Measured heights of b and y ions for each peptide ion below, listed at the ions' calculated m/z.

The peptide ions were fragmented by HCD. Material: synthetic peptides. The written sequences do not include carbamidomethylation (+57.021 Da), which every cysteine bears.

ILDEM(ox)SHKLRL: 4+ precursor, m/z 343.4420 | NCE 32
132.102	3	y1
227.175	7	b2
265.195	4	y4^2
288.203	47	y2
333.724	47	y5^2
342.202	7	b3
377.240	41	y6^2
401.287	71	y3
450.758	33	y7^2
471.245	1	b4
515.279	23	y8^2
529.382	100	y4
572.793	83	y9^2
666.441	44	y5
753.473	54	y6
900.508	4	y7

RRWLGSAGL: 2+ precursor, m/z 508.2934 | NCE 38
132.102	86	y1
189.123	100	y2
260.160	12	y3
306.690	6	b4^2
313.210	15	b2
335.201	11	b5^2
347.193	7	y4
378.717	28	b6^2
404.214	4	y5
414.235	15	b7^2
442.746	35	b8^2
499.289	18	b3
517.298	3	y6
612.373	6	b4
669.394	9	b5
703.377	3	y7
859.478	7	y8
884.485	9	b8

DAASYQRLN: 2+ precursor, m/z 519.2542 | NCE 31
133.061	17	y1
187.071	100	b2
246.145	4	y2
258.108	38	b3
345.140	6	b4
347.188	7	y5^2
390.704	5	y6^2
402.246	15	y3
453.227	5	b8^2
530.305	42	y4
693.368	41	y5
780.400	68	y6
792.363	5	b7
851.437	40	y7

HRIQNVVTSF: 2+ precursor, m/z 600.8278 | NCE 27
166.086	25	y1
253.118	41	y2
294.167	4	b2
325.180	16	b5^2
354.166	20	y3
374.714	100	b6^2
407.251	2	b3
424.248	55	b7^2
453.234	4	y4
474.772	42	b8^2
518.288	16	b9^2
535.310	6	b4
649.353	11	b5
748.421	38	b6
847.490	76	b7
948.537	26	b8
1035.569	5	b9
1063.589	2	y9